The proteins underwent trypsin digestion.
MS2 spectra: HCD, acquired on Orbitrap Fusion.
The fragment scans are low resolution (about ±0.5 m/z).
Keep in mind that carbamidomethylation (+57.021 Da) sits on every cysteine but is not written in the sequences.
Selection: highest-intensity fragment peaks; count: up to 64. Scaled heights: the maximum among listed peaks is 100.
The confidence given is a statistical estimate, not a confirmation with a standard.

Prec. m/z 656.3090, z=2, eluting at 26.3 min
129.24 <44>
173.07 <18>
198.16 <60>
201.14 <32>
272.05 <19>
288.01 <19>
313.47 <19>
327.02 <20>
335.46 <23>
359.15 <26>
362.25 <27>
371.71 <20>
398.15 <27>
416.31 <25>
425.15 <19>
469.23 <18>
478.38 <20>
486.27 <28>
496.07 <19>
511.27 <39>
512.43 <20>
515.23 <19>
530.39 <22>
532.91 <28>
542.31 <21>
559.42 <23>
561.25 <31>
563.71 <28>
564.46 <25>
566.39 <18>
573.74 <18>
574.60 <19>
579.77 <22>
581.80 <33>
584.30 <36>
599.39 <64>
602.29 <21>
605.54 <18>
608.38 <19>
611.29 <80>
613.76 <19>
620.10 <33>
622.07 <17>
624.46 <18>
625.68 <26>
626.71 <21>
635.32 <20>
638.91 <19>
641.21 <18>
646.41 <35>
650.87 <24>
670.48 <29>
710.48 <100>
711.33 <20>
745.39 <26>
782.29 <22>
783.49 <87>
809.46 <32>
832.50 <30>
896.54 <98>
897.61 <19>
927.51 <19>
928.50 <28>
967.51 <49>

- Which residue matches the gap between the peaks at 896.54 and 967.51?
  The peaks are 70.97 apart, matching alanine (A) with residue mass 71.04.

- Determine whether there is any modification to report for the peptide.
  Yes: oxidation on M10.

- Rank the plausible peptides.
  GSAEASVVDM(ox)TTK
Est. probability: 99%

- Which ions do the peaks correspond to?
  129.24 [y1-H2O], 198.16 [b3-H2O], 398.15 [b5-H2O], 416.31 [b5], 584.30 [y11^2 or b7-H2O], 602.29 [b7], 611.29 [y5], 710.48 [y6], 711.33 [y6 13C], 809.46 [y7], 896.54 [y8], 897.61 [y8 13C], 967.51 [y9]

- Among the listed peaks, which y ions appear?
  y5, y6, y7, y8 and y9.